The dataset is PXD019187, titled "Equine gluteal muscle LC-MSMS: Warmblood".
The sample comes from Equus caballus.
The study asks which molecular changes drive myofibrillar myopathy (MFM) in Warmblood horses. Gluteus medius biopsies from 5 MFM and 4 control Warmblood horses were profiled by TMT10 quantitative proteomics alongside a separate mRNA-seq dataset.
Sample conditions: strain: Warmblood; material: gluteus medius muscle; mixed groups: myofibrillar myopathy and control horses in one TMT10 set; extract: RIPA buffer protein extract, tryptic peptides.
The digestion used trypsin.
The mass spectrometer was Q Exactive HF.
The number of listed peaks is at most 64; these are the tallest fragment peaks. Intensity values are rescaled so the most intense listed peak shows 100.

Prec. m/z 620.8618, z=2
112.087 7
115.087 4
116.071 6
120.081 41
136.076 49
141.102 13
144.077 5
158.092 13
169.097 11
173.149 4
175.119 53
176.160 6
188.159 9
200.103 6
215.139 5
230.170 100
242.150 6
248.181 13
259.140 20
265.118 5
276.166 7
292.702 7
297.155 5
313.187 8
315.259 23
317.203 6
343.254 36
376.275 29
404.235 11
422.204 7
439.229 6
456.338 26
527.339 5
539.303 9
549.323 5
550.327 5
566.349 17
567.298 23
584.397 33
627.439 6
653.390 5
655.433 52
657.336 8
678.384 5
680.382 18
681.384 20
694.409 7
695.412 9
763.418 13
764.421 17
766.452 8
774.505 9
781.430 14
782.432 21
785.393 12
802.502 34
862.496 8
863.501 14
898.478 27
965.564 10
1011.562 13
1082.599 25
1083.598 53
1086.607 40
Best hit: [+229.1629]-LLQAFYTR
Match probability: 0.99
PTMs: a TMT 6/10/11-plex tag on the N-terminus
Calculated mass: 1239.7178 Da
Error: -7.1 ppm
Explained intensity: 55%
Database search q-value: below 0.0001
Order taken from the database: none
Fragment matches: [(175.12, "y1"), (276.17, "y2"), (439.23, "y3"), (657.34, "y5"), (785.39, "y6"), (898.48, "y7"), (343.25, "b1"), (456.34, "b2"), (584.40, "b3"), (655.43, "b4"), (802.50, "b5"), (965.56, "b6"), (158.09, "y1-NH3"), (259.14, "y2-NH3"), (422.20, "y3-NH3"), (315.26, "a1"), (627.44, "a4"), (774.51, "a5"), (200.10, "int(QA)"), (242.15, "int(LQ)"), (265.12, "int(YT)"), (313.19, "int(LQA)"), (112.09, "Imm-R-NH3"), (120.08, "Imm-F"), (136.08, "Imm-Y"), (230.17, "cleaved tag")]